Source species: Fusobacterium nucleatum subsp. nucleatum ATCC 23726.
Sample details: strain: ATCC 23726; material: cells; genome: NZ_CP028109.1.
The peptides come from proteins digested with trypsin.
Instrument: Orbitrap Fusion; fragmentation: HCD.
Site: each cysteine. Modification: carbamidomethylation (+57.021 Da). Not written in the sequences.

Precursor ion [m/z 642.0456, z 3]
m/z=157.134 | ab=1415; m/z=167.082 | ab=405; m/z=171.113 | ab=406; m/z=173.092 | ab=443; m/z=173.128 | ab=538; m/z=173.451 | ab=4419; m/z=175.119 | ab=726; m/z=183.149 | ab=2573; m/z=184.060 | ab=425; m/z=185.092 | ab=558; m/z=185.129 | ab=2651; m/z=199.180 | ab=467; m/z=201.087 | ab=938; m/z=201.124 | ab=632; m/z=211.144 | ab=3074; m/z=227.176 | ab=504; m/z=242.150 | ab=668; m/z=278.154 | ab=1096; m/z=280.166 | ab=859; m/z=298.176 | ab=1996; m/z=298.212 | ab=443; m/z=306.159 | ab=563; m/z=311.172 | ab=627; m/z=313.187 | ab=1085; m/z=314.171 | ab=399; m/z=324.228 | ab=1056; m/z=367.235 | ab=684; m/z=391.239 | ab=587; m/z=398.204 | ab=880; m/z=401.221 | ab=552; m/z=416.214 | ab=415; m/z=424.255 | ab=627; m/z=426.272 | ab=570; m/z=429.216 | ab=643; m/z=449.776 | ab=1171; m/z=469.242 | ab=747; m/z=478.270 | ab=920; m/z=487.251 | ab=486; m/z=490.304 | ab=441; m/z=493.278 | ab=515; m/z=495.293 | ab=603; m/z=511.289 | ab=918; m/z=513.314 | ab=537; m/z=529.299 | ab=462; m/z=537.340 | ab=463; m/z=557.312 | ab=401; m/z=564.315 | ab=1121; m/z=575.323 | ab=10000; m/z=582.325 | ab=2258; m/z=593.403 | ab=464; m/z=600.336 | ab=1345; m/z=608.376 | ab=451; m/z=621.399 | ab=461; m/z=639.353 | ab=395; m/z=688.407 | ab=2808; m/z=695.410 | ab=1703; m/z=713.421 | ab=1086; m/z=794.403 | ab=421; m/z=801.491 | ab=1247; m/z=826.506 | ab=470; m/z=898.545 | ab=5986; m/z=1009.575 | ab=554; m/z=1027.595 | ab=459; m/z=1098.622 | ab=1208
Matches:
- IAIGASSIIAEPLLPSLMK	0.99
PTMs: none; Formula: C88H154N20O25S; Calculated mass: 1923.1115 Da; Error: +1.8 ppm; Backbone bonds with an ion: 14 of 18; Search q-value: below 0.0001
Assignments: [(157.134, "a2"), (167.082, "int. PS-H2O"), (171.113, "int. IG"), (173.092, "int. AE-CO"), (173.128, "int. SI-CO"), (183.149, "int. PL-CO"), (185.092, "int. PS"), (185.129, "b2"), (199.180, "int. II-CO"), (201.087, "int. AE"), (201.124, "int. SI"), (211.144, "int. PL"), (227.176, "int. II"), (242.150, "int. AIG"), (278.154, "y2"), (280.166, "int. LPS-H2O"), (298.176, "int. LPS"), (298.212, "b3"), (313.187, "int. AIGA"), (314.171, "int. IAE"), (324.228, "int. PLL"), (391.239, "y3"), (426.272, "b5"), (429.216, "int. PSLM"), (449.776, "y8++"), (478.270, "y4"), (495.293, "b6-H2O"), (557.312, "y5-H2O"), (575.323, "y5"), (582.325, "b7-H2O"), (600.336, "b7"), (621.399, "int. PLLPSL"), (688.407, "y6"), (695.410, "b8-H2O"), (713.421, "b8"), (801.491, "y7"), (826.506, "b9"), (898.545, "y8"), (1009.575, "y9-H2O"), (1027.595, "y9"), (1098.622, "y10")]